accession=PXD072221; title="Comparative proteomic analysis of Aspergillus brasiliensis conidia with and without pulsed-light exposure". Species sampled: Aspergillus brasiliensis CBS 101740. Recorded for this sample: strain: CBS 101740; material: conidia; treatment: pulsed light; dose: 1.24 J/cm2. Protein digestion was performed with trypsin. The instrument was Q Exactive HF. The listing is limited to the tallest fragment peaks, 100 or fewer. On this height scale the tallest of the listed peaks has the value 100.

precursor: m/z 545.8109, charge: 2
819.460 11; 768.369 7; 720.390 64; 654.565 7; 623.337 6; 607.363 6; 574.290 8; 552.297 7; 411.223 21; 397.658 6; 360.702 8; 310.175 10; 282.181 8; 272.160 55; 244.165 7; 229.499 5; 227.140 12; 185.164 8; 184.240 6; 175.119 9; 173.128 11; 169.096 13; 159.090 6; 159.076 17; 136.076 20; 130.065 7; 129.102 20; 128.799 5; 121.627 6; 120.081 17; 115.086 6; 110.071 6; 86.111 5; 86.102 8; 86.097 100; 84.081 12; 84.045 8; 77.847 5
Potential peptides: {"TGLVPALEYK": "very strong, 99%"}
Calculated monoisotopic mass: 1089.6070 Da
Mass error: +0.2 ppm
Share of listed intensity explained: 71%
Backbone bonds with an ion: 6 of 9
Protein match: Glutathione S-transferase (ASPBRDRAFT_126401, A0A1L9UJC9)
Species: Aspergillus brasiliensis
Annotation: 84.045 -> imm. E-H2O, 84.081 -> imm. K-NH3, 86.097 -> imm. L/I, 129.102 -> y1-H2O, 136.076 -> imm. Y, 159.076 -> b2, 169.096 -> int. PA, 244.165 -> a3, 272.160 -> b3, 282.181 -> int. PAL, 310.175 -> y2, 360.702 -> y6²⁺, 411.223 -> int. PALE, 552.297 -> y4, 623.337 -> y5, 720.390 -> y6, 819.460 -> y7